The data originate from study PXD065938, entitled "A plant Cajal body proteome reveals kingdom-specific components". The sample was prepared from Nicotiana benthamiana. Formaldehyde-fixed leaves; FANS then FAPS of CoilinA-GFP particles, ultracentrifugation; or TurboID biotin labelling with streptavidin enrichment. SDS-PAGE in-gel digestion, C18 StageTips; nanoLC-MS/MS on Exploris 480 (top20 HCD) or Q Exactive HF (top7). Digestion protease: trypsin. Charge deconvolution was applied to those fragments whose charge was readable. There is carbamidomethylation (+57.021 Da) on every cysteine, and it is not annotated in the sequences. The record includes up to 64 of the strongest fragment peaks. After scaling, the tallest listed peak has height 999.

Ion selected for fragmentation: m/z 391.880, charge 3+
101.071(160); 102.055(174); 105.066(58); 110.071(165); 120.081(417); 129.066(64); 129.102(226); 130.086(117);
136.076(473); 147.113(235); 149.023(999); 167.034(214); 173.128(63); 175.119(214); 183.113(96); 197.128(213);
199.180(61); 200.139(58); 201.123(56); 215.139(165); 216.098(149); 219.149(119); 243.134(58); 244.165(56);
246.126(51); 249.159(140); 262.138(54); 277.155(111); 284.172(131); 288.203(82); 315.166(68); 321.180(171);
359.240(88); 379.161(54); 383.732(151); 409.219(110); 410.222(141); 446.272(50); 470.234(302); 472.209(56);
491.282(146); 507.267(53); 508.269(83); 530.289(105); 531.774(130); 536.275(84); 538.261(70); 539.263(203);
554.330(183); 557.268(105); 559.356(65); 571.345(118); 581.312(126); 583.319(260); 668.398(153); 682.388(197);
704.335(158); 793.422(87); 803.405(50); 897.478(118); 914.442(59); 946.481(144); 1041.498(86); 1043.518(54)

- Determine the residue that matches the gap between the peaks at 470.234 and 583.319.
  That is a gap of 113.085, so it matches leucine or isoleucine (L/I) (residue mass 113.084).

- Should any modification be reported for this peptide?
  Modifications to report: none.

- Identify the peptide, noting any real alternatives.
    IYSQVIGEHK (high, 99%)

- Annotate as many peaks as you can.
  y1: 147.113
y2: 284.172
y4: 470.234
y5: 583.319
y6: 682.388
y8: 897.478
b2: 277.155
y1-H2O: 129.102
y1-NH3: 130.086
y7-NH3: 793.422
y9-NH3: 1043.518
a2: 249.159
int. SQV: 315.166
int. YSQ: 379.161
immonium Q: 101.071
immonium E: 102.055
immonium H: 110.071
immonium Y: 136.076